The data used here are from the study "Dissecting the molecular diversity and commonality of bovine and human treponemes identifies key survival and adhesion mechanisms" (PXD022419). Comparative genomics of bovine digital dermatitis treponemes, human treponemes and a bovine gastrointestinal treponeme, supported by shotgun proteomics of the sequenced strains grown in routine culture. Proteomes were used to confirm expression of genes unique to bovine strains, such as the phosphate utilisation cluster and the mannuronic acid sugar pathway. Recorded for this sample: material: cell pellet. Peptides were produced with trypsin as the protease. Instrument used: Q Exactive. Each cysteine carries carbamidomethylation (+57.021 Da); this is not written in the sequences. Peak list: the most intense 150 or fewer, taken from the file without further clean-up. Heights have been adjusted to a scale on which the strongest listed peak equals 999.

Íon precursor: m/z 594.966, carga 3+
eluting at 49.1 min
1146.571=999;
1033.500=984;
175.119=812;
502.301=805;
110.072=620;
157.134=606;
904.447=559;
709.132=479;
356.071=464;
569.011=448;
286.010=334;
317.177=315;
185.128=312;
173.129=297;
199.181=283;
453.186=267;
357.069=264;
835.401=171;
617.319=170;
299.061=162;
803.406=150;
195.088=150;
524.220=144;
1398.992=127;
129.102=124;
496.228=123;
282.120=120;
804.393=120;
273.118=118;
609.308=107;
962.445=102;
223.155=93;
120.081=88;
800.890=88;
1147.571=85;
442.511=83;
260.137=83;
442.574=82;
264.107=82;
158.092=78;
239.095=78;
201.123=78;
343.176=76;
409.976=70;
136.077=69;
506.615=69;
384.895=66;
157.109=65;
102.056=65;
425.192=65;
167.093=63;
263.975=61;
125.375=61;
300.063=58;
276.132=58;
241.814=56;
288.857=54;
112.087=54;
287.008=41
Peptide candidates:
#1 IAGNSGHIETWDLVDR, near certain, 99%
Calculated monoisotopic mass: 1781.8697 Da; Bonds covered: 9 of 15; From protein: Uncharacterized protein (HMPREF9195_00219, A0AA87NRF9); Position in protein: 552-567; Order not fixed by the main ion series: G3-H7, L13-D15
Peak annotations:
m/z 102.056: imm(E)
m/z 110.072: imm(H)
m/z 112.087: imm(R-17)
m/z 157.109: y1-18
m/z 157.134: a2
m/z 158.092: y1-17
m/z 167.093: internal GH-28
m/z 175.119: y1
m/z 185.128: b2
m/z 195.088: internal GH
m/z 264.107: internal SGH-18
m/z 273.118: y2-17
m/z 282.120: internal SGH
m/z 502.301: y4
m/z 617.319: y5
m/z 803.406: y6
m/z 835.401: y15(2+)
m/z 904.447: y7
m/z 1033.500: y8
m/z 1146.571: y9
m/z 1147.571: y9 M+1